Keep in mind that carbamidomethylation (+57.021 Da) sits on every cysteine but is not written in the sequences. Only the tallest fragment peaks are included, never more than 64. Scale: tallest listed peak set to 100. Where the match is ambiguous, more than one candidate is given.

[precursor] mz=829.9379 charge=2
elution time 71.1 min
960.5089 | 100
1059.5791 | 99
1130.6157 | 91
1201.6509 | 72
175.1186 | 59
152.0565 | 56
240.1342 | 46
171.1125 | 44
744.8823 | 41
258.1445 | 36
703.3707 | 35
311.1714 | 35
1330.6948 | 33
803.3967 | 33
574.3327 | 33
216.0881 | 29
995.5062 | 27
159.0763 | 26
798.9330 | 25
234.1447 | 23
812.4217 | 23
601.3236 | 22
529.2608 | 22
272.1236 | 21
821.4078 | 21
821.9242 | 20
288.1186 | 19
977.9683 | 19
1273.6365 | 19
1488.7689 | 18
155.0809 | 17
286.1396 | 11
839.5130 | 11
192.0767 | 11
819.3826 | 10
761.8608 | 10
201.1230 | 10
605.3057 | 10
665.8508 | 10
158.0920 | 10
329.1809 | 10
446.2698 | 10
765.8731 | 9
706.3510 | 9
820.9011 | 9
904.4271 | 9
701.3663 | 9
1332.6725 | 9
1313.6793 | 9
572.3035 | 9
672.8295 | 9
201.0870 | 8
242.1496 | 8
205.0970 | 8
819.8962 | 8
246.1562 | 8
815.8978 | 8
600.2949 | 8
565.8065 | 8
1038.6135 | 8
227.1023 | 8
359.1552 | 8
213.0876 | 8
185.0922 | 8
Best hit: GLSAEAAVEKEQSLAR - 99%
Modified residues: none | Calculated monoisotopic mass: 1657.8635 Da | Mass error: -1.4 ppm | Matched intensity: 67% | Bonds covered: 12 of 15 | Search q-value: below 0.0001 | Source protein: phosphoenolpyruvate--protein phosphotransferase (SPO3034, Q5LP18) | Precursor neutral mass: 1657.861 Da | Order taken from the database: G1-L2, E9-K10, S13-L14
Ions assigned:
158.09 y1-NH3+
159.08 internal SA
171.11 b2+
175.12 y1+
201.09 internal AE
201.12 internal LS
240.13 b3-H2O+
242.15 internal AAV
246.16 y2+
258.14 b3+
272.12 internal AEA
288.12 internal SAE
311.17 b4-H2O+
329.18 b4+
359.16 internal SAEA
446.27 y4+
529.26 b6+
565.81 y10++
572.30 a7+
574.33 y5+
600.29 b7+
601.32 y11++
665.85 y12++
701.37 y13++
703.37 y6+
744.88 y14++
960.51 y8+
1059.58 y9+
1130.62 y10+
1201.65 y11+
1313.68 y12-NH3+
1330.69 y12+
1488.77 y14+

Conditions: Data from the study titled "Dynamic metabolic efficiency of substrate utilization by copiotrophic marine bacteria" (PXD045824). The study covers Alteromonas macleodii and Ruegeria pomeroyi DSS-3. Digestion enzyme: trypsin. Instrument for these spectra: Orbitrap Fusion.